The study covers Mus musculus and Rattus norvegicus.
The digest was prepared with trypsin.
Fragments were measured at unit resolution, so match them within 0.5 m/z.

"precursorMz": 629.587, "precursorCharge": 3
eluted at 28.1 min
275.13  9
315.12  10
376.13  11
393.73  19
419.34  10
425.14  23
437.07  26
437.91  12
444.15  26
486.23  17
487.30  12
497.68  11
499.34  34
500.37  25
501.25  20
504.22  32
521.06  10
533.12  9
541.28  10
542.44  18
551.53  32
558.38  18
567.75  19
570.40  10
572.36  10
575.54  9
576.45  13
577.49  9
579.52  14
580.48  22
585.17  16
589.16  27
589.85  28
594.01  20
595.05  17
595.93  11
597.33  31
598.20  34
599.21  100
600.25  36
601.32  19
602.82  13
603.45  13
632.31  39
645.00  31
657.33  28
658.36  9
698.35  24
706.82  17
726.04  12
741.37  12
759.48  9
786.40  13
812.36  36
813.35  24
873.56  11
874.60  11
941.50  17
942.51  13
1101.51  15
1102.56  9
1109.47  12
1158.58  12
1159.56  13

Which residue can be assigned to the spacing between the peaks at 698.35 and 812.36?
A residue mass of 114.04, that of asparagine (N), matches the observed gap of 114.01.

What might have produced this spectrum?
C[+57.0215]NTQQPGC[+57.0215]ENVC[+71.0371]YDK (90%)

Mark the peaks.
425.14 [y3], 599.21 [y4], 698.35 [y5], 812.36 [y6], 941.50 [y7], 1101.51 [y8], 551.53 [y8^2], 1158.58 [y9], 275.13 [b2], 376.13 [b3], 504.22 [b4], 632.31 [b5], 786.40 [b7], 393.73 [b7^2], 645.00 [b11^2], 486.23 [b4-H2O], 600.25 [y4+i], 1102.56 [y8+i]

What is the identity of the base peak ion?
At m/z 599.21: y4, corresponding to the last 4 residues (CYDK), charge 1+.

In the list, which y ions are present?
y3, y4, y5, y6, y7, y8 and y9.

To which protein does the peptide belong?
Gap junction alpha-1 protein (Gja1, P23242, Mus musculus), residues 54 to 68; the same sequence is also encoded elsewhere (other genes: 1).

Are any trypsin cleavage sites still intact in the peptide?
None present.